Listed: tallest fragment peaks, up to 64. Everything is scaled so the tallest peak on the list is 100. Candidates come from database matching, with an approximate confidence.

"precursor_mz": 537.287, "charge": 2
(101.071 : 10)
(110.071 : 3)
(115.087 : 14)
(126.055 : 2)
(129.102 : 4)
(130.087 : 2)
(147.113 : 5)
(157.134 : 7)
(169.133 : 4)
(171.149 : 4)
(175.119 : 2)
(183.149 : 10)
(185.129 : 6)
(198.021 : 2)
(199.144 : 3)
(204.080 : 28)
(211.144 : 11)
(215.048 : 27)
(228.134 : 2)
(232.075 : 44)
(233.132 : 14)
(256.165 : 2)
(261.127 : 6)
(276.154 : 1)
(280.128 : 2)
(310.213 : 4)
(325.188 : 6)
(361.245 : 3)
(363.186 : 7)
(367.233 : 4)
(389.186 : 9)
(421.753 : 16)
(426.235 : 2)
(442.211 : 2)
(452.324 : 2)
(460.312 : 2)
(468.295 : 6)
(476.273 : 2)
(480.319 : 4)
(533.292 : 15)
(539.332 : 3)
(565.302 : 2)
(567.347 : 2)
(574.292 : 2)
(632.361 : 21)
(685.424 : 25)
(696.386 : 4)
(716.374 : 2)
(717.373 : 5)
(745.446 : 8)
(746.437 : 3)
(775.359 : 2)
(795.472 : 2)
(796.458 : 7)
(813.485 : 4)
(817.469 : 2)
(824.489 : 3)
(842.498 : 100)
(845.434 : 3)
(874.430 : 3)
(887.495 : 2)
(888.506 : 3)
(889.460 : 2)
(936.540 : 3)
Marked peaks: 147.11: y1 +K, 276.15: y2 +E, 363.19: y3 +S, 476.27: y4 +I, 533.29: y5 +G, 632.36: y6 +V, 745.45: y7 +L, 842.50: y8 +P, 421.75: y8(2+), 232.08: b2 +AC[Carbamidomethyl], 442.21: b4 +PL, 129.10: y1-H2O, 130.09: y1-NH3, 824.49: y8-H2O, 204.08: a2, 183.15: internal-PL-CO, 211.14: internal-PL, 310.21: internal-PLV, 367.23: internal-PLVG, 480.32: internal-PLVGI, 567.35: internal-PLVGIS
Proposed peptides:
1. AC[Carbamidomethyl]PLVGISEK	0.99
Modifications: carbamidomethylation on C2
Intensity explained: 57%
Observed mass: 1072.559 Da

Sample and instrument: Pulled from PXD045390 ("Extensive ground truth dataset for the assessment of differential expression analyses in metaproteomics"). Protease for the digest: trypsin. Instrument: Orbitrap Exploris 480 (fragmentation by HCD).